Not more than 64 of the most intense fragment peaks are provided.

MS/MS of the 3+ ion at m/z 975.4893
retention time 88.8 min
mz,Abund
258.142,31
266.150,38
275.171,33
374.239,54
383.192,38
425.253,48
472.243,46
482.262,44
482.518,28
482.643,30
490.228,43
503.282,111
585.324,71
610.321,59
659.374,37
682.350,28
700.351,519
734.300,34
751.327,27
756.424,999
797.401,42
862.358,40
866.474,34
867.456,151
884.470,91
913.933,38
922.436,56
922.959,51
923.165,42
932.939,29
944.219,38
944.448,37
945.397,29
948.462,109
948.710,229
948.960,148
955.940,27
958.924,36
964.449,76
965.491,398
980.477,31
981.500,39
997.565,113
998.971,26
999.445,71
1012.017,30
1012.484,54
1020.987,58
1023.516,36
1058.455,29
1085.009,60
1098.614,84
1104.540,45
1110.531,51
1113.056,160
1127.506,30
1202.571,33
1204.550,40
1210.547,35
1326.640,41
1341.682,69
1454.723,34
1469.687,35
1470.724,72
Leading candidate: KVEDLDPPAPTYQEDQTLQPGVEVQK
Probability correct: 99%
Also possible: none
Theoretical neutral mass: 2923.4451 Da; Share of listed intensity explained: 73%; Bond coverage: 15 of 25; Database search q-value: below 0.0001; Neutral mass: 2923.446 Da; Residues the ladder does not order: K1-D4, P8-A9, P10-Y12, E14-Q16, G21-V22, Q25-K26
Labelled peaks: 275.171 is y2; 374.239 is y3; 503.282 is y4; 659.374 is y6; 756.424 is y7; 997.565 is y9; 1098.614 is y10; 1470.724 is y13; 980.477 is y17^2; 1113.056 is y20^2; 472.243 is b4; 585.324 is b5; 700.351 is b6; 797.401 is b7; 965.491 is b9; 1326.640 is b12; 1454.723 is b13; 913.933 is b16^2; 964.449 is b17^2; 1020.987 is b18^2; 1085.009 is b19^2; 258.142 is y2-NH3; 866.474 is y8-H2O; 867.456 is y8-NH3; 922.959 is y16-H2O^2; 1104.540 is y20-NH3^2; 948.462 is b9-NH3; 955.940 is b17-NH3^2; 1012.484 is b18-NH3^2; 1202.571 is b22-H2O^2; 266.150 is int. PPA; 383.192 is int. PGVE; 482.262 is int. PGVEV; 490.228 is int. PTYQ; 610.321 is int. PGVEVQ; 734.300 is int. PTYQED

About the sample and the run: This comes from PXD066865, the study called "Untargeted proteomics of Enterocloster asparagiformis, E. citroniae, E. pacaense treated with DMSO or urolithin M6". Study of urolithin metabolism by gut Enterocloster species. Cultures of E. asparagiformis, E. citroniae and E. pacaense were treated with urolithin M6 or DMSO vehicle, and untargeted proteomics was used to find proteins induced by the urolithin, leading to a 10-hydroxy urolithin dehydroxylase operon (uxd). Anaerobic cultures treated 4 h with 50 µM urolithin M6 or DMSO; cells pelleted, PBS-washed, sonicated in Tris/NaCl lysis buffer with protease inhibitors; soluble proteins analysed by untargeted LC-MS/MS on an Orbitrap Fusion. Recorded for this sample: material: cell lysate; treatment: vehicle (DMSO); time: 4 h. Digestion was done with trypsin. The measurements were made on Orbitrap Fusion.